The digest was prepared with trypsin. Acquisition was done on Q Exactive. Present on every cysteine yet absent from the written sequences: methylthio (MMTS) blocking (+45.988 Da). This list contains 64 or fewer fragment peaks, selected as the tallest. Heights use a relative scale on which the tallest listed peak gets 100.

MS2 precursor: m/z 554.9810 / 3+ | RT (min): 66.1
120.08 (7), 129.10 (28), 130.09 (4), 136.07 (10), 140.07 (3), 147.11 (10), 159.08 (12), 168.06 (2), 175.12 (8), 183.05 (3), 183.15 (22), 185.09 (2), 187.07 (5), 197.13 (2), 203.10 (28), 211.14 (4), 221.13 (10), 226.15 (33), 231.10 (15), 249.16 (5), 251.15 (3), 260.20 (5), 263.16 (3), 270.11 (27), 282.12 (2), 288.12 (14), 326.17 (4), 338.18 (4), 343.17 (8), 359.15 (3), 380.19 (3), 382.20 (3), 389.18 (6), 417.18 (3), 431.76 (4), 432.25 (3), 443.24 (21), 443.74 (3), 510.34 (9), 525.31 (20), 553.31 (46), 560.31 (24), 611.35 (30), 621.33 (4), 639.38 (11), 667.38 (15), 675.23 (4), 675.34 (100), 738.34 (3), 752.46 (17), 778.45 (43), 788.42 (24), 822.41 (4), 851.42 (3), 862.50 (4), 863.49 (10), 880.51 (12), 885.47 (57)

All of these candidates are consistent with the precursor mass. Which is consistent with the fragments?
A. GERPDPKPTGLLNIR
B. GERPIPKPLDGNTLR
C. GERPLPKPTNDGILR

B
b and y ions matched: 3 for A, 11 for B and 8 for C.

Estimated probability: 99%
Marked peaks: [(159.08, "a2+"), (175.12, "y1+"), (183.15, "PI-CO internal"), (187.07, "b2+"), (211.14, "PI internal"), (226.15, "PK internal"), (326.17, "PLD internal"), (338.18, "y6++"), (343.17, "b3+"), (443.24, "y8++"), (525.31, "a5+"), (553.31, "b5+"), (560.31, "y5+"), (675.34, "y6+"), (778.45, "b7+"), (788.42, "y7+"), (885.47, "y8+")]